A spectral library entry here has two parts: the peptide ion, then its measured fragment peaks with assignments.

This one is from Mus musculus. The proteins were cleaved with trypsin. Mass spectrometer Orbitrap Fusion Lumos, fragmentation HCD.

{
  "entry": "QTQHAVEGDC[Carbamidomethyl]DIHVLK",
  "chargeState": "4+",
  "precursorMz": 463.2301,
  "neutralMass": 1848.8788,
  "moz": [110.072, 129.103, 130.087, 141.103, 147.114, 170.060, 186.123, 225.118, 239.115, 244.166, 248.666, 251.150, 260.199, 274.633, 305.209, 310.663, 350.219, 359.266, 430.091, 442.739, 450.211, 456.914, 458.725, 458.979, 477.222, 478.206, 496.327, 519.294, 528.763, 548.260, 549.244, 584.276, 609.411, 612.243, 648.313, 724.442, 809.289, 884.474, 892.454, 1056.515],
  "height": [573, 516, 389, 483, 679, 209, 227, 294, 298, 460, 195, 197, 440, 262, 309, 355, 248, 357, 275, 352, 245, 227, 232, 340, 339, 583, 585, 262, 308, 206, 999, 406, 353, 192, 499, 344, 239, 269, 207, 246],
  "annotation": ["immonium H", "y1-H2O", "y1-NH3", "", "y1", "", "", "", "b4-H2O++", "", "y4++", "internal IH", "y2", "b5-H2O++", "y5++", "", "internal IHV", "y3", "", "y7++", "", "", "prec-H2O++++", "prec-NH3++++", "b4-H2O", "b4-NH3", "y4", "", "y9++", "b5-H2O", "b5-NH3", "y10-H2O++", "y5", "b11-H2O++", "b6-NH3", "y6", "", "y7", "", "y9"]
}
Match confidence: secure, 99%